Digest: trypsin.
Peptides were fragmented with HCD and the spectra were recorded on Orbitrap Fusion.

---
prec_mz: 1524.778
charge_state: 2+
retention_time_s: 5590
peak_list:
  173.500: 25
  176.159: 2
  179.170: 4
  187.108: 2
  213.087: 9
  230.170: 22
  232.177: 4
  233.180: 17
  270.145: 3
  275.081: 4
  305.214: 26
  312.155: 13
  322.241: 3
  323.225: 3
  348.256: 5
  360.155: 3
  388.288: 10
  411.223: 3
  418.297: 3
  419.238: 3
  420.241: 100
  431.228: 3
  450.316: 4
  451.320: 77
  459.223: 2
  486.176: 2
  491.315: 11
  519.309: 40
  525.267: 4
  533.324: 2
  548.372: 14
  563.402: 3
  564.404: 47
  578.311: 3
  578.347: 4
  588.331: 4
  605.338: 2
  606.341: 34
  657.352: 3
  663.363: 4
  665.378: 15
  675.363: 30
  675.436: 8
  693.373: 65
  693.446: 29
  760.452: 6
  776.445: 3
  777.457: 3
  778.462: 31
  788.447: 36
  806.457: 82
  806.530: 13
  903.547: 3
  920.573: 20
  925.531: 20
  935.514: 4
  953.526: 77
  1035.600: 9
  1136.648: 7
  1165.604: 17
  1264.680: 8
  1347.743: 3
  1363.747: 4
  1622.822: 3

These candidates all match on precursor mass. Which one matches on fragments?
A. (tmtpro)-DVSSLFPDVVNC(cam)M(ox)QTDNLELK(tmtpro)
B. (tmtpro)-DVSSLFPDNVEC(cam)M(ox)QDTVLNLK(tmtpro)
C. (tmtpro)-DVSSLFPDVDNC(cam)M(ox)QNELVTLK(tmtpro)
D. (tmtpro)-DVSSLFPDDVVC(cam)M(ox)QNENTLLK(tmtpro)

A, which is (tmtpro)-DVSSLFPDVVNC(cam)M(ox)QTDNLELK(tmtpro). Matches (b and y ions) = 16 for A, 9 for B, 10 for C and 9 for D.

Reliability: 0.99
Identified fragments: 451.320 is y1 | 564.404 is y2 | 693.446 is y3 | 806.530 is y4 | 920.573 is y5 | 1035.600 is y6 | 1136.648 is y7 | 420.241 is b1 | 519.309 is b2 | 606.341 is b3 | 693.373 is b4 | 806.457 is b5 | 953.526 is b6 | 1165.604 is b8 | 1264.680 is b9 | 1363.747 is b10 | 675.436 is y3-18 | 903.547 is y5-17 | 1347.743 is y9-64 | 588.331 is b3-18 | 675.363 is b4-18 | 788.447 is b5-18 | 935.514 is b6-18 | 491.315 is a2 | 578.347 is a3 | 665.378 is a4 | 778.462 is a5 | 925.531 is a6 | 187.108 is internal VS | 213.087 is internal PD | 275.081 is internal NC(cam) | 312.155 is internal PDV | 360.155 is internal FPD | 411.223 is internal PDVV | 459.223 is internal FPDV | 525.267 is internal PDVVN | 305.214 is intact tag